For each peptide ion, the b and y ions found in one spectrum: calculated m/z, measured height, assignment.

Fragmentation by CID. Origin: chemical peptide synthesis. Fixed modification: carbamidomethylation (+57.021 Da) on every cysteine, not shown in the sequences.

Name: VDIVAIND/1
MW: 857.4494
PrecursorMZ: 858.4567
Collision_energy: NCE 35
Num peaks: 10
248.088 2 y2
328.187 10 b3
361.172 2 y3
427.255 8 b4
432.209 9 y4
498.292 41 b5
531.277 6 y5
611.376 100 b6
644.361 4 y6
725.419 35 b7

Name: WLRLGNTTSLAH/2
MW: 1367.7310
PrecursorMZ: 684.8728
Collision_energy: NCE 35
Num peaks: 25
227.114 7 y2
315.166 2 y6^2
340.198 2 y3
427.230 4 y4
456.272 4 b3
457.241 2 y9^2
515.277 1 b9^2
528.278 3 y5
535.291 5 y10^2
569.356 2 b4
571.819 3 b10^2
591.833 3 y11^2
607.338 5 b11^2
626.377 3 b5
629.325 4 y6
740.420 4 b6
743.368 1 y7
800.390 2 y8
841.468 3 b7
913.474 5 y9
942.516 5 b8
1029.548 8 b9
1069.575 3 y10
1142.632 28 b10
1213.669 100 b11

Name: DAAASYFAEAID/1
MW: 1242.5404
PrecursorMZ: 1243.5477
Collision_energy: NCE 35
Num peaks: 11
665.314 2 y6
726.309 5 b7
797.346 5 b8
828.377 2 y7
915.409 2 y8
926.389 15 b9
986.447 3 y9
997.426 66 b10
1057.484 25 y10
1110.510 100 b11
1128.521 3 y11

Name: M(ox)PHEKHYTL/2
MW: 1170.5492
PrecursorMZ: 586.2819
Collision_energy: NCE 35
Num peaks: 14
245.095 4 b2
267.140 2 y4^2
395.708 2 y6^2
396.213 2 y3
464.238 100 y7^2
470.211 7 b7^2
511.197 5 b4
512.764 2 y8^2
520.735 13 b8^2
533.272 4 y4
661.367 3 y5
790.409 3 y6
927.468 5 y7
939.414 2 b7

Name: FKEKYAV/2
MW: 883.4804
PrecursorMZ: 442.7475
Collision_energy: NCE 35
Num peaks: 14
189.123 6 y2
240.644 5 y4^2
276.171 28 b2
348.689 2 b5^2
352.187 5 y3
369.213 27 y6^2
384.208 51 b6^2
405.213 9 b3
480.282 11 y4
533.308 7 b4
609.324 100 y5
696.372 7 b5
737.419 8 y6
767.409 19 b6

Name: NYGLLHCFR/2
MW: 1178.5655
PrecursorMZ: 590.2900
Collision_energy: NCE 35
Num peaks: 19
175.119 1 y1
278.114 24 b2
310.142 6 y4^2
322.187 7 y2
335.135 51 b3
366.684 5 y5^2
423.226 4 y6^2
448.219 23 b4
451.737 70 y7^2
482.218 41 y3
533.269 32 y8^2
561.303 13 b5
619.277 100 y4
698.362 19 b6
732.361 90 y5
845.445 15 y6
858.393 6 b7
902.466 65 y7
1005.461 6 b8

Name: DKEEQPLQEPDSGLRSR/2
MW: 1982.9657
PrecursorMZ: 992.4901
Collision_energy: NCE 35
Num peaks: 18
484.738 2 b8^2
630.273 2 b5
675.390 38 y6
677.857 3 y12^2
741.887 9 y13^2
806.408 14 y14^2
840.410 2 b7
861.918 2 b15^2
870.929 9 y15^2
887.469 13 y8
905.434 2 b16^2
934.977 100 y16^2
968.468 3 b8
1016.512 1 y9
1097.511 8 b9
1194.564 5 b10
1309.591 27 b11
1354.707 3 y12

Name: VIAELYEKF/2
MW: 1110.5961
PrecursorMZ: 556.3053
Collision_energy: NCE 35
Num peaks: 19
166.086 8 y1
213.160 19 b2
284.197 5 b3
294.181 9 y2
413.239 11 b4
414.711 1 y6^2
423.224 9 y3
450.229 7 y7^2
473.766 21 b8^2
506.771 4 y8^2
526.324 25 b5
586.287 24 y4
689.387 11 b6
699.371 12 y5
818.429 34 b7
828.414 13 y6
899.451 100 y7
946.524 56 b8
1012.535 3 y8

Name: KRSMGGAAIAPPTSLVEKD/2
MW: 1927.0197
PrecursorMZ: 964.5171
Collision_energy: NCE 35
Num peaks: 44
372.235 2 b3
391.182 2 y3
472.261 1 b10^2
490.251 3 y4
503.276 2 b4
520.787 4 b11^2
560.297 2 b5
569.313 2 b12^2
603.335 2 y5
617.319 3 b6
619.837 3 b13^2
620.843 4 y12^2
656.361 2 y13^2
663.353 3 b14^2
684.872 4 y14^2
688.356 5 b7
690.367 7 y6
713.383 4 y15^2
719.895 13 b15^2
759.393 9 b8
769.430 25 b16^2
778.903 1 y16^2
791.415 3 y7
822.419 2 y17^2
833.951 54 b17^2
872.477 25 b9
888.467 13 y8
897.998 83 b18^2
900.470 70 y18^2
943.514 100 b10
985.520 62 y9
1040.567 6 b11
1056.557 17 y10
1169.641 3 y11
1238.667 3 b13
1240.678 3 y12
1311.715 2 y13
1325.699 2 b14
1368.737 2 y14
1425.758 3 y15
1438.783 8 b15
1537.852 11 b16
1643.831 4 y17
1666.895 5 b17

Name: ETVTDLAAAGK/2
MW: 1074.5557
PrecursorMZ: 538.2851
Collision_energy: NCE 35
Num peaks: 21
204.134 44 y2
231.098 7 b2
265.668 10 y6^2
275.171 54 y3
330.166 5 b3
346.208 84 y4
373.706 10 y8^2
417.246 100 y5
423.240 25 y9^2
431.214 3 b4
473.764 3 y10^2
530.330 51 y6
645.357 75 y7
659.325 3 b6
730.362 5 b7
746.404 97 y8
801.399 3 b8
845.473 28 y9
872.436 8 b9
929.457 2 b10
946.520 2 y10

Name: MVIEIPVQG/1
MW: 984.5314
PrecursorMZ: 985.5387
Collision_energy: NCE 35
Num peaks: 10
344.200 3 b3
400.219 100 y4
473.243 19 b4
513.303 9 y5
586.327 39 b5
642.346 4 y6
683.380 4 b6
755.430 3 y7
782.448 13 b7
910.507 40 b8

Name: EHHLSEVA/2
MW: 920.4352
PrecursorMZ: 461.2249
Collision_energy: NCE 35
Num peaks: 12
189.123 5 y2
367.167 5 b6^2
396.704 1 y7^2
404.168 1 b3
405.198 2 y4
416.701 100 b7^2
517.252 3 b4
518.282 1 y5
604.284 2 b5
655.341 1 y6
733.326 9 b6
832.395 2 b7

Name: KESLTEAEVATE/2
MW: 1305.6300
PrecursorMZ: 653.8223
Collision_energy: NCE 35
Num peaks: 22
249.108 22 y2
258.145 3 b2
320.145 11 y3
419.214 8 y4
444.719 1 b8^2
458.261 9 b4
494.253 4 b9^2
529.772 12 b10^2
548.256 8 y5
559.309 9 b5
580.296 100 b11^2
619.293 8 y6
688.351 14 b6
748.336 7 y7
759.388 12 b7
849.384 5 y8
888.431 22 b8
987.499 45 b9
1049.500 1 y10
1058.536 54 b10
1159.584 19 b11
1178.542 7 y11